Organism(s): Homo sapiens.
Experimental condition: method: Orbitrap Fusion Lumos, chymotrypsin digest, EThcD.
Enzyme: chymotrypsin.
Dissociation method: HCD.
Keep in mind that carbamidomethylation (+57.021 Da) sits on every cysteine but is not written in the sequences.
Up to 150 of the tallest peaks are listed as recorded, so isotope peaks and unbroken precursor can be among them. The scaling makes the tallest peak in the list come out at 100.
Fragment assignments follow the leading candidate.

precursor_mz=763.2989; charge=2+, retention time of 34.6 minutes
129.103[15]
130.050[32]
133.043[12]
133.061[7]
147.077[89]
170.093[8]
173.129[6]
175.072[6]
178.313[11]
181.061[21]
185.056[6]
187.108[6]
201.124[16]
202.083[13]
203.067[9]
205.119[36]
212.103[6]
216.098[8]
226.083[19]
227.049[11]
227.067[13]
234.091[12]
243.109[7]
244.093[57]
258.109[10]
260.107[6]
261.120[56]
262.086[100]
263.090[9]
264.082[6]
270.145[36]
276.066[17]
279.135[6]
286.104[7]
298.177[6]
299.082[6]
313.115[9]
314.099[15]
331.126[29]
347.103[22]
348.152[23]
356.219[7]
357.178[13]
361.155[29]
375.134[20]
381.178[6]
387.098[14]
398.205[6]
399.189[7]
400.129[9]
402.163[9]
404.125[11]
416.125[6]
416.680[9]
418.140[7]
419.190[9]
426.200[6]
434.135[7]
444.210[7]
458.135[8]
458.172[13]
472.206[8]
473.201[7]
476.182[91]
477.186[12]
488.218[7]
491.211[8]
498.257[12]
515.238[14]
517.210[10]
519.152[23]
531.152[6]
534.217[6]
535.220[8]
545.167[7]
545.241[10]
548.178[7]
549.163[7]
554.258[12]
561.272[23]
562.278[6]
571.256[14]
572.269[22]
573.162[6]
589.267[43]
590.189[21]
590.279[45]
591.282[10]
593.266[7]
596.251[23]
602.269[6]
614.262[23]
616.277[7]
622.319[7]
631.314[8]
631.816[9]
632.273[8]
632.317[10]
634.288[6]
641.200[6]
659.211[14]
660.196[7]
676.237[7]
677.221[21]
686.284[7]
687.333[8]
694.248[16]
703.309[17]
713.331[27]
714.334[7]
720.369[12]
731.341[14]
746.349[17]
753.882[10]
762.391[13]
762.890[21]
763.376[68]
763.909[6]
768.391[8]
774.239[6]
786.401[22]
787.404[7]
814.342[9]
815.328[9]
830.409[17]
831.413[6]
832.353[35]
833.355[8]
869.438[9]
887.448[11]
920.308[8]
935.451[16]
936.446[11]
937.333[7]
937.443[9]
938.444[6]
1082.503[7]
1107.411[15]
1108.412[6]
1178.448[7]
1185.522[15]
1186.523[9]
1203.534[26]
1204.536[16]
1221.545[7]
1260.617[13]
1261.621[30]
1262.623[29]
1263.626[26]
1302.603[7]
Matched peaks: 130.050 = y1-NH3 | 133.043 = Imm-C(cam) | 147.077 = y1 | 202.083 = internal SN | 234.091 = a2 | 243.109 = y2-H2O | 244.093 = y2-NH3 | 260.107 = internal CV | 261.120 = y2 | 262.086 = b2 | 263.090 = b2 M+1 | 276.066 = internal CD | 331.126 = y3-NH3 | 347.103 = internal CDA | 348.152 = y3 | 357.178 = internal INE | 361.155 = b3 | 375.134 = internal CVD | 402.163 = y4-NH3 | 404.125 = internal NEC | 419.190 = y4 | 434.135 = internal CDAS | 458.172 = b4-H2O | 472.206 = internal DINE | 476.182 = b4 | 477.186 = b4 M+1 | 488.218 = internal CVDI | 517.210 = internal INEC | 519.152 = internal NECD | 534.217 = y5 | 561.272 = a5 | 562.278 = a5 M+1 | 571.256 = b5-H2O | 589.267 = b5 | 676.237 = y6-H2O | 677.221 = y6-NH3 | 686.284 = b6-NH3 | 694.248 = y6 | 703.309 = b6 | 814.342 = b7-H2O | 815.328 = b7-NH3 | 832.353 = b7 | 833.355 = b7 M+1 | 920.308 = y8-NH3 | 937.333 = y8 | 1107.411 = b9 | 1108.412 = b9 M+1 | 1178.448 = b10
Peptide: TCVDINECDASNQ (almost certain, 99%)
Explained intensity: 45%
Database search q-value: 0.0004
Taxon: Homo sapiens
Neutral mass: 1524.583 Da
Stretches of unproven order: T1-C2